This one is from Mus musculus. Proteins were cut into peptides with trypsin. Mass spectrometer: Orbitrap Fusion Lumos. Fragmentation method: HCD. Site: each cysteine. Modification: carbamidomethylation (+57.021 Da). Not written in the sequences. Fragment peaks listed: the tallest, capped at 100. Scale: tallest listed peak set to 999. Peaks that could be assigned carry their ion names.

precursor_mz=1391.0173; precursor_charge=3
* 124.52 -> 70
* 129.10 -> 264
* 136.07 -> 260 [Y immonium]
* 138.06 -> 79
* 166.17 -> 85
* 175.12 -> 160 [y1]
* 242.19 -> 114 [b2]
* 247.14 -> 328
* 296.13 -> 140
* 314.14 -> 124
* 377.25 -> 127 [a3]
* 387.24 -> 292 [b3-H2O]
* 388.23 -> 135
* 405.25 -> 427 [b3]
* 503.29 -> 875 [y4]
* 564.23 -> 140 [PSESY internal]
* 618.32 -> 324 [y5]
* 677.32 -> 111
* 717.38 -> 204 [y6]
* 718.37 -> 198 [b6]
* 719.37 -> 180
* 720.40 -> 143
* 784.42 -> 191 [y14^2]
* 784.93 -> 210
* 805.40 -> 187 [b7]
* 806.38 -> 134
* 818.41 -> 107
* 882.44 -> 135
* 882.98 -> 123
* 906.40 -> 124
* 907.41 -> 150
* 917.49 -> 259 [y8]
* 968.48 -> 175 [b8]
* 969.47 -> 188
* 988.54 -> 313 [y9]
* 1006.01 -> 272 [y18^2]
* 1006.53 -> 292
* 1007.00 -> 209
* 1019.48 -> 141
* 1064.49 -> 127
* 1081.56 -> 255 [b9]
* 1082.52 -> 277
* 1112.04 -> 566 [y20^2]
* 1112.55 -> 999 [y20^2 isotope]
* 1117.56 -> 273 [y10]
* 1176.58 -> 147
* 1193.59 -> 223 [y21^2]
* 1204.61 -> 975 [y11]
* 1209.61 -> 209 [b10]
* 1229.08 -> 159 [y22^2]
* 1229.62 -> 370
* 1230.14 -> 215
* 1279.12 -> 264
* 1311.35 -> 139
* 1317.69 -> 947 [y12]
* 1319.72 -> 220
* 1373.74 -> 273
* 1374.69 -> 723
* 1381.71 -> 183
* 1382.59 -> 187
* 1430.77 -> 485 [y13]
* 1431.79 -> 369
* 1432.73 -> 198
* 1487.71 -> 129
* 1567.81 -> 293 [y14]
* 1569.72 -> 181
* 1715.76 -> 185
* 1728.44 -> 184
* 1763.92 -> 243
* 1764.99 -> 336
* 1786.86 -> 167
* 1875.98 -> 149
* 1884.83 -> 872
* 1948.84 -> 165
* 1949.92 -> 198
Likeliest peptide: KLYPSESYLQNYEVAYPDCSPVHLISEASLVDLNTR
Conf.: 99%
Could also be: -
Mods: only the fixed ones
Elemental formula: C186H284N46O61S
Calculated monoisotopic mass: 4170.0256 Da
Precursor mass error: +1.1 ppm
Explained intensity: 50%
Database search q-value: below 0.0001
Protein match: Mitochondrial amidoxime reducing component 2 (Mtarc2, Q922Q1)
Protein positions: 193-228
Observed mass: 4170.030 Da